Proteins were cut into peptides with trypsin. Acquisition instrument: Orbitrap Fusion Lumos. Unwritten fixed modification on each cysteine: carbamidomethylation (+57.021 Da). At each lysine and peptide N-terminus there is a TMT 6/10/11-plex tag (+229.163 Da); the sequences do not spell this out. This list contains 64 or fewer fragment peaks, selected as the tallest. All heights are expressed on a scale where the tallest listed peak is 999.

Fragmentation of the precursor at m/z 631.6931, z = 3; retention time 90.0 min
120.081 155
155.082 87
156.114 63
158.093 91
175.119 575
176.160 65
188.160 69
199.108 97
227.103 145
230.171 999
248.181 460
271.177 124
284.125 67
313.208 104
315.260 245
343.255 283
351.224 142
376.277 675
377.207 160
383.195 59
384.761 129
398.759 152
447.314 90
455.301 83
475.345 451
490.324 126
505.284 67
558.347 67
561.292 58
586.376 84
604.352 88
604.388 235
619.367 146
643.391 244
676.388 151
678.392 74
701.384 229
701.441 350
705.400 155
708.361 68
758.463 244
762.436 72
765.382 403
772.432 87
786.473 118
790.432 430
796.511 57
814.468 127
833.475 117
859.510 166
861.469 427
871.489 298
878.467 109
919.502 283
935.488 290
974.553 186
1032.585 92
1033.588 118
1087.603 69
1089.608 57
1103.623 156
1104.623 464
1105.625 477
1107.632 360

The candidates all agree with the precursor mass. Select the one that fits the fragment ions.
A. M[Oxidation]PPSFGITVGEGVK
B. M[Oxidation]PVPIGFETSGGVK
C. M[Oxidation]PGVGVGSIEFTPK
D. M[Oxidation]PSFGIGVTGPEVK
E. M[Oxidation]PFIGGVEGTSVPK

Selected: D, M[Oxidation]PSFGIGVTGPEVK. How many b and y ions match? 3 for A, 3 for B, 3 for C, 13 for D and 2 for E.

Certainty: confident, 99%
Matched peaks:
- 120.081: immonium F
- 230.171: cleaved tag
- 284.125: int(GPE)
- 351.224: y_4++
- 376.277: y_1
- 377.207: b_1
- 383.195: int(GPEV)
- 475.345: y_2
- 561.292: b_3
- 586.376: y_3-H2O
- 604.388: y_3
- 701.384: b_5-CH4SO
- 701.441: y_4
- 708.361: b_4
- 758.463: y_5
- 765.382: b_5
- 814.468: b_6-CH4SO
- 859.510: y_6
- 871.489: b_7-CH4SO
- 878.467: b_6
- 935.488: b_7